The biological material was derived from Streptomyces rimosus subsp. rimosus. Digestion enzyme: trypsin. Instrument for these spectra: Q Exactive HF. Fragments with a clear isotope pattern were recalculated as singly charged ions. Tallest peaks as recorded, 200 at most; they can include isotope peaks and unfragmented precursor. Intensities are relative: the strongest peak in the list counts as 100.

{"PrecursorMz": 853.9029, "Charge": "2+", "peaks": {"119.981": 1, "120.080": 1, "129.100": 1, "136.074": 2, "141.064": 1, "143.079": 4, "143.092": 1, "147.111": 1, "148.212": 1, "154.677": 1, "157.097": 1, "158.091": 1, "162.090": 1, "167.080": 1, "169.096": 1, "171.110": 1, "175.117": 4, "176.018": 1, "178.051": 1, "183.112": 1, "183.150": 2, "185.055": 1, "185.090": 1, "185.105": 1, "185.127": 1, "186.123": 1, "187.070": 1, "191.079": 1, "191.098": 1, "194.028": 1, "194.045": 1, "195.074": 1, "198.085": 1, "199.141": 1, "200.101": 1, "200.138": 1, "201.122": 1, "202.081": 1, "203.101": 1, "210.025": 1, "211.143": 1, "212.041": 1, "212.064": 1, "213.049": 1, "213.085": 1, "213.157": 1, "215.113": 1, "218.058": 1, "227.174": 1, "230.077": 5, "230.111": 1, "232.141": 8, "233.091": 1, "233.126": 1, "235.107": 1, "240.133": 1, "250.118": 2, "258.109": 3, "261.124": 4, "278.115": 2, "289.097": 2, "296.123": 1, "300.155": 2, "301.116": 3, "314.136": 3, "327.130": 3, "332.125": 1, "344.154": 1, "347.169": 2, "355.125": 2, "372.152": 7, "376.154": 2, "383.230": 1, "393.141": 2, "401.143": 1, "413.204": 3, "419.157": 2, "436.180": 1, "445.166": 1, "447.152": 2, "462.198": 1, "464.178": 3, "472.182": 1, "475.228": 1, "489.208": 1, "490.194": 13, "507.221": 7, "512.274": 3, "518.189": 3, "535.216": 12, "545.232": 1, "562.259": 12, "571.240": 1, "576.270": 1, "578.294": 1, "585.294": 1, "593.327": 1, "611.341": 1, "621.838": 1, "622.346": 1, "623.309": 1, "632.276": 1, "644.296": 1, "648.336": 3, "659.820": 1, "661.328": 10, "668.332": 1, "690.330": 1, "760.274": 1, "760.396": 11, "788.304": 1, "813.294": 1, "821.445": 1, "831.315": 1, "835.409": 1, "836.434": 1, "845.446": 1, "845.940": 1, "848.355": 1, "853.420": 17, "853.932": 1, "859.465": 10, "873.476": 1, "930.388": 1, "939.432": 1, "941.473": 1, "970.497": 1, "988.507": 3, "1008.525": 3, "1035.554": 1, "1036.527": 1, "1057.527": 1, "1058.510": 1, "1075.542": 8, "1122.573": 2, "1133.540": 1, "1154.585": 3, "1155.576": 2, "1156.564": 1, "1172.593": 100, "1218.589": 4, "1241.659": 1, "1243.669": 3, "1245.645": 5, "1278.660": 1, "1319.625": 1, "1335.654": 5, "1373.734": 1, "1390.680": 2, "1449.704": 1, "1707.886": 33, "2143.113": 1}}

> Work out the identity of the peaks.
{"175.12": "y1 +R", "232.14": "y2 +G", "347.17": "y3 +D", "475.23": "y4 +Q", "562.26": "y5 +S", "661.33": "y6 +V", "760.40": "y7 +V", "859.47": "y8 +V", "988.51": "y9 +E", "1075.54": "y10 +S", "1172.59": "y11 +P", "1335.65": "y12 +Y", "668.33": "y12 2+", "1449.70": "y13 +N", "143.08": "b2 +AA", "258.11": "b3 +D", "372.15": "b4 +N", "535.22": "b5 +Y", "158.09": "y1-NH3", "215.11": "y2-NH3", "545.23": "y5-NH3", "644.30": "y6-NH3", "970.50": "y9-H2O", "1057.53": "y10-H2O", "1058.51": "y10-NH3", "1154.59": "y11-H2O", "659.82": "y12-NH3 2+", "355.13": "b4-NH3", "518.19": "b5-NH3", "831.32": "b8-NH3", "930.39": "b9-NH3", "230.11": "a3", "344.15": "a4", "507.22": "a5", "157.10": "int(PS-CO)", "185.09": "int(PS)", "187.07": "int(AD)", "202.08": "int(DN-CO)", "230.08": "int(DN)", "250.12": "int(NY-CO)", "261.12": "int(YP)", "278.12": "int(NY)", "296.12": "int(PSE-H2O)", "301.12": "int(ADN)", "314.14": "int(PSE)", "393.14": "int(DNY)", "413.20": "int(PSEV)", "462.20": "int(NYPS)", "464.18": "int(ADNY)", "490.19": "int(DNYP)", "512.27": "int(PSEVV)", "611.34": "int(PSEVVV)", "136.07": "Imm-Y"}

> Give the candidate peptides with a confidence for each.
AADNYPSEVVVSQDGR (confidence 0.99)

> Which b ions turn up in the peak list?
b2, b3, b4 and b5.